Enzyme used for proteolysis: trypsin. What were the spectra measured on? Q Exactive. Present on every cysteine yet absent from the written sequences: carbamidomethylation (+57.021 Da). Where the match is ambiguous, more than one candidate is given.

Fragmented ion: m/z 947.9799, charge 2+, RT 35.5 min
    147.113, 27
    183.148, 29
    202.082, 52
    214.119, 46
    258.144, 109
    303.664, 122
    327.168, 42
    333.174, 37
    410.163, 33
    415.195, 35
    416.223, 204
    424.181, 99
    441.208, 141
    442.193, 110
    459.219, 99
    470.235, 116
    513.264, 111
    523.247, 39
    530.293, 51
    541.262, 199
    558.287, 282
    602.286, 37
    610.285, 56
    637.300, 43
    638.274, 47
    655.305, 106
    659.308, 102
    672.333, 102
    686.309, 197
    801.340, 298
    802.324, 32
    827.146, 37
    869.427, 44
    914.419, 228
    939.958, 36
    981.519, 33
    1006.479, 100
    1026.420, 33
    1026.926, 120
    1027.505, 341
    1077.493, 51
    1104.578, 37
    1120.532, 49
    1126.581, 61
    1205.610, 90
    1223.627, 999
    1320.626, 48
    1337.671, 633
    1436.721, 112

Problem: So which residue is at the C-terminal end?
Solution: Residue: lysine (K).

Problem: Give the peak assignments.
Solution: y(1) +K (147.113), y(3) +DA (333.174), y(4) +H (470.235), y(6) +SE (686.309), y(7) +D (801.340), y(8) +I (914.419), y(9) +L (1027.505), y(10) +V (1126.581), y(11) +P (1223.627), y(12) +N (1337.671), y(13) +V (1436.721), b(3) +SGL (258.144), b(5) +SN (459.219), b(6) +V (558.287), b(7) +N (672.333), y(11)-18 (1205.610), y(12)-17 (1320.626), b(4)-18 (327.168), b(5)-18 (441.208), b(5)-17 (442.193), b(6)-17 (541.262), b(7)-17 (655.305), a(6) (530.293), internal SN (202.082), internal NV (214.119), internal SNVN (415.195)

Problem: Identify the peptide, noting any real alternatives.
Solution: SGLSNVNPVLIDSEHDAK
Posterior probability: 99%

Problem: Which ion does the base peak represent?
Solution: Peak at m/z 1223.627, assigned y(11): the last 11 residues (PVLIDSEHDAK), charge 1+.

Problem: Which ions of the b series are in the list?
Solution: b3, b5, b6 and b7.

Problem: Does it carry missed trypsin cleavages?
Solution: Count: 0.

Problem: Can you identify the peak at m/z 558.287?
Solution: The ion b(6) gives the peak at m/z 558.287; it corresponds to the first 6 residues (SGLSNV), charge 1+.